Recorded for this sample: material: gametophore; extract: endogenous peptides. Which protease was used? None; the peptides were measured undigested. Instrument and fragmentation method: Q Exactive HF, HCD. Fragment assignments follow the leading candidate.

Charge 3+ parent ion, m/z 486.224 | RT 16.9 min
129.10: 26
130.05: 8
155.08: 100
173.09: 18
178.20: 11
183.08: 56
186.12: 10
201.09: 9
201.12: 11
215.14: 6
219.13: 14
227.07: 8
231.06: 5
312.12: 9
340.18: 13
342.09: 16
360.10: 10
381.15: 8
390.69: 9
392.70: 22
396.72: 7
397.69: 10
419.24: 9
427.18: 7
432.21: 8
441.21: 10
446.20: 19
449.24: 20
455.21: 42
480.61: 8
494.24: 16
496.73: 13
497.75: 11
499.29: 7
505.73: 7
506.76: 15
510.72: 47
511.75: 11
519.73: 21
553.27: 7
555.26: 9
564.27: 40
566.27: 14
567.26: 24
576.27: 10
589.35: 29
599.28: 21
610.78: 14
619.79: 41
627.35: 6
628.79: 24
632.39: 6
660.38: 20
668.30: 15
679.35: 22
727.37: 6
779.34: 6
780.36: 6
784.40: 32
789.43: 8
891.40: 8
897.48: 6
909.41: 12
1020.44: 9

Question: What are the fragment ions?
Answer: y2+ at 219.13, y6+ at 599.28, y7+ at 727.37, y8+ at 784.40, y8++ at 392.70, y9+ at 897.48, y9++ at 449.24, y10++ at 506.76, y11++ at 564.27, y12++ at 628.79, b2+ at 201.09, y2-H2O+ at 201.12, y10-H2O++ at 497.75, y12-H2O++ at 619.79, b2-H2O+ at 183.08, b3-H2O+ at 312.12, a2+ at 173.09, int(EDD-H2O) at 342.09, int(EDD) at 360.10, int(GGHE) at 381.15

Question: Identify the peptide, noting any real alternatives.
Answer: EAEDDLGKGGHELS
Confidence in the match: very strong